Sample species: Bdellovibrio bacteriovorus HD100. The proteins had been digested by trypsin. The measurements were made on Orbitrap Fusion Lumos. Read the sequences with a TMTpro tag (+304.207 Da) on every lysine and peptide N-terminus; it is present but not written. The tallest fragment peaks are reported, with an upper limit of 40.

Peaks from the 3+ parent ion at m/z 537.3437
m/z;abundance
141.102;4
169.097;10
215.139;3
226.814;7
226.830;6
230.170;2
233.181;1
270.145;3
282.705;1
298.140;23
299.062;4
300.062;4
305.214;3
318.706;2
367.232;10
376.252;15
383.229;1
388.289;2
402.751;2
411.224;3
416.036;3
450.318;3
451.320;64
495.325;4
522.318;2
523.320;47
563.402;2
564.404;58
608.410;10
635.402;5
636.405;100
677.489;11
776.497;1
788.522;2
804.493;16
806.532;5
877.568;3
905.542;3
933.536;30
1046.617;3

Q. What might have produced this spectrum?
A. AFLPAEIIK
Reliability: firm, 99%

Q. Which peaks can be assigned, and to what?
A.
- y1+, 451.320
- y2+, 564.404
- y2++, 282.705
- y3+, 677.489
- y4+, 806.532
- y5+, 877.568
- b1+, 376.252
- b2+, 523.320
- b3+, 636.405
- b5+, 804.493
- b6+, 933.536
- b7+, 1046.617
- y4-H2O+, 788.522
- a2+, 495.325
- a3+, 608.410
- a5+, 776.497
- a6+, 905.542
- int. PA-CO, 141.102
- int. PA, 169.097
- int. PAE, 298.140
- int. LPAE, 411.224
- whole tag, 305.214

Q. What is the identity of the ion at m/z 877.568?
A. The signal at m/z 877.568 corresponds to y5+, namely the last 5 residues (AEIIK), charge 1+.